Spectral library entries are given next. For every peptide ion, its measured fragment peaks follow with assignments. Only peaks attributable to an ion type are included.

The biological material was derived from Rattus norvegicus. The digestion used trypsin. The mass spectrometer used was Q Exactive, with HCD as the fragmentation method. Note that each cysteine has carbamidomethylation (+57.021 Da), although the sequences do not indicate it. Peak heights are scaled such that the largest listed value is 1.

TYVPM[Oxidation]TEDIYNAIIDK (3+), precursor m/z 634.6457
147.113 / 0.30 <y(1)+> | 157.133 / 0.24 <internal AI-CO> | 158.093 / 0.07 <internal NA-CO> | 185.129 / 0.10 <internal AI> | 186.088 / 0.08 <internal NA> | 197.128 / 0.09 <internal VP> | 199.181 / 0.09 <internal II-CO> | 201.124 / 0.27 <internal DI-CO>
227.176 / 0.08 <internal II> | 229.119 / 0.11 <internal DI> | 237.123 / 1.00 <a(2)+> | 245.095 / 0.29 <internal PM[Oxidation]> | 262.140 / 0.36 <y(2)+> | 265.118 / 0.57 <b(2)+> | 278.114 / 0.14 <internal YN> | 299.171 / 0.19 <internal NAI>
349.151 / 0.14 <internal YNA> | 364.188 / 0.06 <b(3)+> | 375.225 / 0.35 <y(3)+> | 412.258 / 0.06 <internal NAII> | 462.234 / 0.09 <internal IYNA> | 475.185 / 0.09 <internal PM[Oxidation]TE> | 488.310 / 0.12 <y(4)+> | 559.345 / 0.12 <y(5)+>
590.211 / 0.53 <internal PM[Oxidation]TED> | 673.386 / 0.27 <y(6)+> | 819.420 / 0.06 <y(14)++> | 836.457 / 0.39 <y(7)+> | 1064.559 / 0.13 <y(9)+>
Reliability: almost certain

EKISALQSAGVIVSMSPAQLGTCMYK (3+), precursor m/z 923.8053
147.113 / 0.21 <y(1)+> | 185.092 / 0.09 <internal SP> | 201.124 / 0.08 <internal IS> | 219.080 / 0.11 <internal SM> | 240.134 / 0.13 <b(2)-H2O+> | 258.145 / 0.08 <b(2)+> | 267.116 / 0.08 <internal MY-CO> | 272.161 / 0.06 <internal ISA>
295.110 / 0.07 <internal MY> | 297.156 / 0.14 <internal PAQ> | 310.177 / 0.13 <y(2)+> | 493.271 / 0.07 <b(10)++> | 511.285 / 0.07 <b(5)-H2O+> | 584.774 / 0.11 <y(10)++> | 601.250 / 0.12 <y(4)+> | 702.298 / 0.07 <y(5)+>
759.311 / 0.42 <y(6)+> | 770.443 / 0.06 <b(7)+> | 792.436 / 0.07 <b(16)-H2O++> | 872.399 / 0.29 <y(7)+> | 983.434 / 0.08 <y(8)-NH3+> | 985.519 / 0.15 <b(10)+> | 1000.456 / 0.13 <y(8)+> | 1066.582 / 0.13 <b(11)-H2O+>
1071.493 / 0.16 <y(9)+> | 1084.598 / 0.43 <b(11)+> | 1168.545 / 1.00 <y(10)+> | 1197.683 / 0.21 <b(12)+> | 1255.579 / 0.50 <y(11)+> | 1386.617 / 0.14 <y(12)+> | 1473.660 / 0.30 <y(13)+>
Reliability: almost certain